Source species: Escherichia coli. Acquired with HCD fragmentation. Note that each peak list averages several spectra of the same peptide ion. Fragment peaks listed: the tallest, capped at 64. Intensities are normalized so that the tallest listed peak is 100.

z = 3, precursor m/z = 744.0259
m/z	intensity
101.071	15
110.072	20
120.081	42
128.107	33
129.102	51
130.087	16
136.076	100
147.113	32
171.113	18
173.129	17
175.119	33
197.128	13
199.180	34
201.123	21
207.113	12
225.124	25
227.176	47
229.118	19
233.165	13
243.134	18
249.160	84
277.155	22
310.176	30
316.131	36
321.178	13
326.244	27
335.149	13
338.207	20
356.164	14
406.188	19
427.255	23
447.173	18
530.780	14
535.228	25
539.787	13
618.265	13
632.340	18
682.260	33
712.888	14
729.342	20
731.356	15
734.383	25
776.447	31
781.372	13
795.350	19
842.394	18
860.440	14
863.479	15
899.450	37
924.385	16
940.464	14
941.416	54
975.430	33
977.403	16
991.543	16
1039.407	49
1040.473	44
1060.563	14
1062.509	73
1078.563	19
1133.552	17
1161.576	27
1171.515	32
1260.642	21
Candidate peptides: {"IYRFPVSQSIDELM(ox)EAC(cam)R": "very high, 99%"}
Elemental formula: C96H152N26O31S2
Intensity explained: 39%
Protein: Branched-chain-amino-acid aminotransferase (ilvE, P0AB80)
Residues: 67-84
Protein's organism: Escherichia coli
Ions assigned:
101.071	15	imm. Q
110.072	20	?
120.081	42	imm. F
128.107	33	?
129.102	51	?
130.087	16	?
136.076	100	imm. Y
147.113	32	?
171.113	18	?
173.129	17	?
175.119	33	y1+
197.128	13	?
199.180	34	?
201.123	21	?
207.113	12	?
225.124	25	?
227.176	47	?
229.118	19	?
233.165	13	?
243.134	18	?
249.160	84	a2+
277.155	22	b2+
310.176	30	?
316.131	36	?
321.178	13	?
326.244	27	?
335.149	13	y2+
338.207	20	?
356.164	14	?
406.188	19	y3+
427.255	23	?
447.173	18	?
530.780	14	b9-H2O++
535.228	25	y4+
539.787	13	b9++
618.265	13	y5-CH4SO+
632.340	18	?
682.260	33	y5+
712.888	14	?
729.342	20	?
731.356	15	y6-CH4SO+
734.383	25	?
776.447	31	b6+
781.372	13	?
795.350	19	y6+
842.394	18	?
860.440	14	?
863.479	15	b7+
899.450	37	?
924.385	16	y7+
940.464	14	?
941.416	54	?
975.430	33	y8-CH4SO+
977.403	16	?
991.543	16	b8+
1039.407	49	y8+
1040.473	44	?
1060.563	14	b9-H2O+
1062.509	73	?
1078.563	19	b9+
1133.552	17	?
1161.576	27	?
1171.515	32	?
1260.642	21	?